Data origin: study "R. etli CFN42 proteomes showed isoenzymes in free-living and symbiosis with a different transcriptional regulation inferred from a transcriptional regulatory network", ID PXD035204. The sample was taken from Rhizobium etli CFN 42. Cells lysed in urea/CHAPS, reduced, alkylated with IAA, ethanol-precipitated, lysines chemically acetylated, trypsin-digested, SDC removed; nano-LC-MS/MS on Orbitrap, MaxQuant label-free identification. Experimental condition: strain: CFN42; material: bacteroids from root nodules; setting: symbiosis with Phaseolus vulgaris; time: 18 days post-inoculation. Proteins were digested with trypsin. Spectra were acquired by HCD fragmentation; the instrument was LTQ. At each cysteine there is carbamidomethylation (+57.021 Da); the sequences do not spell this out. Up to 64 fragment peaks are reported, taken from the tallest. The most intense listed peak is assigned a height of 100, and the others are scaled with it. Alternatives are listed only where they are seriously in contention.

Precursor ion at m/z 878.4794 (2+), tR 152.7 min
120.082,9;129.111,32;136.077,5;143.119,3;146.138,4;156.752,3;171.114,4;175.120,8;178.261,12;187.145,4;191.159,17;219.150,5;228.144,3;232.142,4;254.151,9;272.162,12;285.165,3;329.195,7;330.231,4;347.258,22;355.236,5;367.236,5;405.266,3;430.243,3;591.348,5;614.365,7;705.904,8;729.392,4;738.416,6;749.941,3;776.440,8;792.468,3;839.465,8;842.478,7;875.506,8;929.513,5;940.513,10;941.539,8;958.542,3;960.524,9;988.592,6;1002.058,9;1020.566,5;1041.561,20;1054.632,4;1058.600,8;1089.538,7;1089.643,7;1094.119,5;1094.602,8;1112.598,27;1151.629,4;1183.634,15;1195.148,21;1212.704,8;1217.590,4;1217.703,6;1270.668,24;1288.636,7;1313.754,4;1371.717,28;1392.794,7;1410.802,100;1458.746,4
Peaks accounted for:
- y1 +R, 175.120
- y9, 929.513
- y10 +C, 1089.538
- y11 +Q, 1217.590
- y12 +A, 1288.636
- y14 +GL, 1458.746
- b4, 355.236
First choice: IAIGLAQCGADVALLDR
Match confidence: 0.90
Formula: C75H130N22O24S | Share of listed intensity explained: 7% | Bond coverage: 7 of 16 | Protein match: Probable short chain dehydrogenase protein (RHE_CH02402, Q2K7K4) | Species: Rhizobium etli | Order not fixed by the main ion series: I1-I3, G9-D16